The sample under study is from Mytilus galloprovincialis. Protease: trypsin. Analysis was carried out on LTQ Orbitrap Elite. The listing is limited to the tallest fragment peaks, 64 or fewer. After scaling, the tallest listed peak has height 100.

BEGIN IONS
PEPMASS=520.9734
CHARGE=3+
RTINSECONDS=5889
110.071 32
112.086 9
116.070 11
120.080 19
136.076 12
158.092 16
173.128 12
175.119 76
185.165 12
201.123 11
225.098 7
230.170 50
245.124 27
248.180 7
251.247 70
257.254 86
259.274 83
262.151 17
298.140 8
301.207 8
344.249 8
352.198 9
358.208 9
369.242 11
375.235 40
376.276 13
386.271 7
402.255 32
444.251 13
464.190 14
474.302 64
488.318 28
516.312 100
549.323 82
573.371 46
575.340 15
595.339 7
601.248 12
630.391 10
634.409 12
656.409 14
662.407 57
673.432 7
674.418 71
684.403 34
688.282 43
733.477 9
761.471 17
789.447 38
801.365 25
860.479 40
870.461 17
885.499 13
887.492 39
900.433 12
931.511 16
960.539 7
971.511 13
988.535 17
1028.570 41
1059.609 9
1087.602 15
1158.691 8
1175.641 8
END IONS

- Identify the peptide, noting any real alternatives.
  (tmt)-RFPAADTVVLSR
Probability correct: 0.99

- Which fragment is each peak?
  516.31: b2-NH3; 175.12: y1; 674.42: y6; 474.30: y4; 230.17: intact tag; 573.37: y5; 1028.57: y10; 860.48: y8; 375.24: y3; 887.49: b6; 789.45: y7; 684.40: b4-NH3; 245.12: y2-NH3; 120.08: immonium F; 988.54: b7; 870.46: b6-NH3; 262.15: y2; 158.09: y1-NH3; 931.51: y9; 1087.60: b8; 656.41: y6-H2O; 971.51: b7-NH3; 444.25: b6(2+); 173.13: internal-TV-CO; 201.12: internal-TV; 630.39: b3; 358.21: y3-NH3; 112.09: immonium R-NH3; 1059.61: a8; 1175.64: y11; 960.54: a7; 386.27: b1

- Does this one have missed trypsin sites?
  The number of missed sites is 1: after R1.